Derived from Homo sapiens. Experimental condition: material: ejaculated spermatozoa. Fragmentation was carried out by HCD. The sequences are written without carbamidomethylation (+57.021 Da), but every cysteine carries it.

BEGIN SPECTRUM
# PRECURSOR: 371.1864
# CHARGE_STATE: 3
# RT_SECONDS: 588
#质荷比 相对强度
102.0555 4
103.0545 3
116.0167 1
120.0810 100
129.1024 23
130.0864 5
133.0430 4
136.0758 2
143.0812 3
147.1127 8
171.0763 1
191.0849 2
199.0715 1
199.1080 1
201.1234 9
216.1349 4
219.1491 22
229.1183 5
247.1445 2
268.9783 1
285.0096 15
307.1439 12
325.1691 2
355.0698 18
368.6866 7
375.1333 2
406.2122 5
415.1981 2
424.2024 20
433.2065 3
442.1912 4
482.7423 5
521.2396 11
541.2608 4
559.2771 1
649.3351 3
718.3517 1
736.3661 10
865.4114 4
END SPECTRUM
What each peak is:
| m/z | ion |
|---|---|
| 102.06 | imm. E |
| 120.08 | imm. F |
| 129.10 | y1-H2O |
| 130.09 | y1-NH3 |
| 133.04 | imm. C(cam) |
| 147.11 | y1 |
| 201.12 | internal VE-CO |
| 216.13 | internal SK |
| 219.15 | a2 |
| 229.12 | internal VE |
| 247.14 | b2 |
| 307.14 | y2 |
| 325.17 | y5 2+ |
| 368.69 | y6 2+ |
| 375.13 | internal DVC |
| 406.21 | y3 |
| 424.20 | y7-H2O 2+ |
| 433.21 | y7 2+ |
| 482.74 | y8 2+ |
| 521.24 | y4 |
| 649.34 | y5 |
| 718.35 | y6-H2O |
| 736.37 | y6 |
| 865.41 | y7 |
What it could be: {"FVESKDVCK": "secure, 99%"}
PTMs: only the fixed ones
Chemical formula: C48H78N12O16S
Bond coverage: 8 of 8
Measured neutral mass: 1110.537 Da